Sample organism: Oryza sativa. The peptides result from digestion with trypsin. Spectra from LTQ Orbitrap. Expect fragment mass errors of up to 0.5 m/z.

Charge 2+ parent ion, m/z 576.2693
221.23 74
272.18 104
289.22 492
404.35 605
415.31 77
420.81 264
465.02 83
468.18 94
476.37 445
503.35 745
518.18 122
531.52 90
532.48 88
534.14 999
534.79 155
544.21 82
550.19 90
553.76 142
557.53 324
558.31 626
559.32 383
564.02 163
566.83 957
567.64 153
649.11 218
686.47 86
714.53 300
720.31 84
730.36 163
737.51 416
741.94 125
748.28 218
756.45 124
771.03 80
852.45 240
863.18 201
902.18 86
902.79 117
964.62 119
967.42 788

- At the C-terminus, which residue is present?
  R (arginine).

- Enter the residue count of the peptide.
  The peptide has 10 residues.

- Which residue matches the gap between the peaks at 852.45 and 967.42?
  A residue mass of 115.03, that of aspartate (D), matches the observed gap of 114.97.

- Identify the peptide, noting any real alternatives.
  ALDDYAVDNR (99%)

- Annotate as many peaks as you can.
  - 566.83: parent-H2O++
- 967.42: y8+
- 503.35: y4+
- 404.35: y3+
- 289.22: y2+
- 737.51: y6+
- 852.45: y7+
- 748.28: b7+
- 730.36: b7-H2O+
- 272.18: a3+ or y2-NH3+
- 720.31: y6-NH3+ or a7+
- 415.31: b4+

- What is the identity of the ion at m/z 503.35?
  m/z 503.35 is due to y4+, that is, the last 4 residues (VDNR), charge 1+.

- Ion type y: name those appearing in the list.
  y2, y3, y4, y6, y7 and y8.

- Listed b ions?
  b4 and b7.